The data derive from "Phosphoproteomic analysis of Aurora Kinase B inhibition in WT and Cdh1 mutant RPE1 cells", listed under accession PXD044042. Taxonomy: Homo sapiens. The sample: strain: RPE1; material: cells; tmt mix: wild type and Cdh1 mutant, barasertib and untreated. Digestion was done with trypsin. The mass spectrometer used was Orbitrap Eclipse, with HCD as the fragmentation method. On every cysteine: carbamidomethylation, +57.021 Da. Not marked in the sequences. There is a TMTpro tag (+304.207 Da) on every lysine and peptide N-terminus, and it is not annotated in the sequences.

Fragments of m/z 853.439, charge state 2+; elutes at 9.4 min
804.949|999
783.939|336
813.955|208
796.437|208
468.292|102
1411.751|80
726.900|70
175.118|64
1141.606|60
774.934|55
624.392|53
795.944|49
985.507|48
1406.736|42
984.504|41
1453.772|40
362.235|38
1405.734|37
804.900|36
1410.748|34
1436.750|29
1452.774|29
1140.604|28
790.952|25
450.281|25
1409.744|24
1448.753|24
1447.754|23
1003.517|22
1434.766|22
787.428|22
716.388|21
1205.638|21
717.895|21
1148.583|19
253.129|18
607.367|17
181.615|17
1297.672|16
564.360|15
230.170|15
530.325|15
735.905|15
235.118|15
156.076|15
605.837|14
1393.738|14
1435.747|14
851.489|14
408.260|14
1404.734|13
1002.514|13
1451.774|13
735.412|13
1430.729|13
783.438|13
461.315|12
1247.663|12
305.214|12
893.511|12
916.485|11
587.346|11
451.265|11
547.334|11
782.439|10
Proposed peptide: GPAGEAGAS[Phospho]PPVRR
Match confidence: 90%
PTMs: phosphorylation on S9; Molecular formula: C63[13C]7H118N21[15N]2O24P; Bond coverage: 7 of 13; From protein: Beta-2-syntrophin (SNTB2, Q13425); Position in protein: 102-115; Observed mass: 1704.863 Da
Peak labels:
y1: 175.118
tag ion: 305.214
b1: 362.235
b3: 530.325
b4: 587.346
y5-NH3: 607.367
y5: 624.392
b5: 716.388
b6: 787.428
b9-H3PO4: 984.504
b9-H3PO4 iso1: 985.507